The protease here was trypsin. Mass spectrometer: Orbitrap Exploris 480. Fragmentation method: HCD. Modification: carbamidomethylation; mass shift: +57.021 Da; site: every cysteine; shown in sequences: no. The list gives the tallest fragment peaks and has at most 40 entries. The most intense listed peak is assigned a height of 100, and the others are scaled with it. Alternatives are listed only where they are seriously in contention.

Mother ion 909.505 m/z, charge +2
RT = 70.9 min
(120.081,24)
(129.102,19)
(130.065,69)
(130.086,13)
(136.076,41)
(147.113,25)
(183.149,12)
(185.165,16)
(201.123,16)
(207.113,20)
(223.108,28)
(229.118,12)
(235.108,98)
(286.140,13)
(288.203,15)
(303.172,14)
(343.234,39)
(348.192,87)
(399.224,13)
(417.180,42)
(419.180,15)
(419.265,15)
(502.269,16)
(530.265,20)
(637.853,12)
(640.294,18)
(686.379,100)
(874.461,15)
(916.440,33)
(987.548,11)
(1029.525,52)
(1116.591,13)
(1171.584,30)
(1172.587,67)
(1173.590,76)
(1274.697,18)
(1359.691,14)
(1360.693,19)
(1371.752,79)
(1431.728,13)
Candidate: YALVPPATSADYLLPVK
P(correct): 90%
Could also be: none
Monoisotopic mass: 1816.9975 Da
Share of listed intensity explained: 45%
Backbone bonds with an ion: 6 of 16
Order not fixed by the main ion series: Y1-A2, P6-L14, P15-V16
Peak annotations: y1-H2O 129.10, y1-NH3 130.09, imm(Y) 136.08, y1 147.11, a2 207.11, b2 235.11, y3 343.23, b3 348.19, y12²⁺ 637.85, y13²⁺ 686.38, y9-H2O 987.55, y12 1274.70, y13 1371.75